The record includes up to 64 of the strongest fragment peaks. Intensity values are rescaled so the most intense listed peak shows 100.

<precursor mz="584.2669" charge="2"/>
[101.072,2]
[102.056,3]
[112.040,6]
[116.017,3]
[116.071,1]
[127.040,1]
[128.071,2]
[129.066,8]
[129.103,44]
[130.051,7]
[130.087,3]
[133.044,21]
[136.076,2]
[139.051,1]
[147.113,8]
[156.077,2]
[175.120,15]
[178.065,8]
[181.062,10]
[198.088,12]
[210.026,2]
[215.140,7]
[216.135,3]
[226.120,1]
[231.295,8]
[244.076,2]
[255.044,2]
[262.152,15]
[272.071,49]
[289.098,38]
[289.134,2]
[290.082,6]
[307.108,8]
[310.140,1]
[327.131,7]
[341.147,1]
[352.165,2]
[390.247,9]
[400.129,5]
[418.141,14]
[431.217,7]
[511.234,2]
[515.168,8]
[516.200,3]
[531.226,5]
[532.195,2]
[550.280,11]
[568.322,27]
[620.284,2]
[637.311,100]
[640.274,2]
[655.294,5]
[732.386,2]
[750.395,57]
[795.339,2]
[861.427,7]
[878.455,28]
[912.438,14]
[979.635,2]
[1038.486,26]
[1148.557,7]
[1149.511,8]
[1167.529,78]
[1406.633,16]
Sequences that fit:
* [+42.0106]-SC[+57.0215]QISC[+57.0215]KSR 99%
PTMs: acetylation on the N-terminus, carbamidomethylation on C2 and carbamidomethylation on C6; Molecular formula: C44H78N16O17S2; Mass error: +1.7 ppm; Explained intensity: 67%; Bonds covered: 8 of 8; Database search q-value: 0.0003; Source protein: Keratin, type II cytoskeletal 2 epidermal (KRT2, P35908); Neutral mass: 1166.519 Da; Stretches of unproven order: none
Interpreted peaks:
- 101.072: Q immonium
- 102.056: a(1)
- 130.051: b(1)
- 133.044: C(cam) immonium
- 175.120: y(1)
- 216.135: int KS
- 262.152: y(2)
- 272.071: b(2)-H2O
- 289.098: int C[+57.0215]Q
- 289.134: int C[+57.0215]K
- 290.082: b(2)
- 390.247: y(3)
- 400.129: b(3)-H2O
- 418.141: b(3)
- 431.217: y(7)-NH3++
- 511.234: y(8)-NH3++
- 531.226: b(4)
- 550.280: y(4)
- 620.284: y(5)-NH3
- 637.311: y(5)
- 732.386: y(6)-H2O
- 750.395: y(6)
- 861.427: y(7)-NH3
- 878.455: y(7)
- 1038.486: y(8)
- 1167.529: parent

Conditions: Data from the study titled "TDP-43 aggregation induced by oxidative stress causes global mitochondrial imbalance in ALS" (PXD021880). Organism: Mus musculus. The digesting enzyme was trypsin. Mass spectrometer used: Q Exactive HF. Fragments with a clear isotope pattern were recalculated as singly charged ions.